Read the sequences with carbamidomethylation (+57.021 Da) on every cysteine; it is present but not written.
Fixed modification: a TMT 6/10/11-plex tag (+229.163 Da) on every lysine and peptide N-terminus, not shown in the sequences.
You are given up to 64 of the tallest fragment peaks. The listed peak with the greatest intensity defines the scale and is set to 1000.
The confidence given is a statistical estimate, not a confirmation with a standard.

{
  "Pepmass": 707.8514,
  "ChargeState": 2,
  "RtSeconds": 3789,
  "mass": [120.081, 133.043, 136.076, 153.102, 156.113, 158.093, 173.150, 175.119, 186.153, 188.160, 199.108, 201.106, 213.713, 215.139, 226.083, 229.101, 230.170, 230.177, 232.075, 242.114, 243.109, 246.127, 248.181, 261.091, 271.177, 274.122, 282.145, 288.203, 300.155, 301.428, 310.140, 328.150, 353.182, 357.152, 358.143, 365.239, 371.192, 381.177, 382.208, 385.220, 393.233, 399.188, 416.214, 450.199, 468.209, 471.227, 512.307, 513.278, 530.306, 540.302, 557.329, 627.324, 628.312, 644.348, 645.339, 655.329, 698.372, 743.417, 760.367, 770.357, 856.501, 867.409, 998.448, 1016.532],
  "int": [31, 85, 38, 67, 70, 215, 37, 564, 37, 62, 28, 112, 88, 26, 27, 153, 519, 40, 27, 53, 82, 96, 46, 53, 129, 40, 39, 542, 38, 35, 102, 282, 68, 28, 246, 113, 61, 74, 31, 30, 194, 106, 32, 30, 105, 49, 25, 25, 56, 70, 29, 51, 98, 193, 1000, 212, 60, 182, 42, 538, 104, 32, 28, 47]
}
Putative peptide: YFDDPMELR
Posterior probability: 0.99
Modifications: only the fixed ones
Elemental formula: C61[13C]4H96N13[15N]O19S
Error: +5.7 ppm
Source protein: ADP-ribosylation factor GTPase-activating protein 3 (Arfgap3, Q9D8S3)
Species: Mus musculus
Order not shown by the fragments: none
Marked peaks: y5 (645.339), y1 (175.119), y2 (288.203), b4 (770.357), tag ion (230.170), internal-PME (358.143), y1-NH3 (158.093), b3 (655.329), b1 (393.233), internal-PM (229.101), y2-NH3 (271.177), a1 (365.239), internal-PM-CO (201.106), y5-NH3 (628.312), b2 (540.302), internal-ME (261.091), internal-PMEL (471.227), y6 (760.367), imm Y (136.076), b5 (867.409), imm F (120.081), b6 (998.448), a2 (512.307)

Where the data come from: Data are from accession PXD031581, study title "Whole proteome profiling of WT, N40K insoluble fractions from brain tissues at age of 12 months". Source species: Mus musculus. Sample details: run type: fraction series; material: hippocampus; time: 12 months of age; extract: RIPA-insoluble fraction (8 M urea, 2% SDS); tmt mix: wild type and N40K transgenic; fraction: 35. The proteins had been digested by trypsin. Instrument: Q Exactive HF (fragmentation by HCD).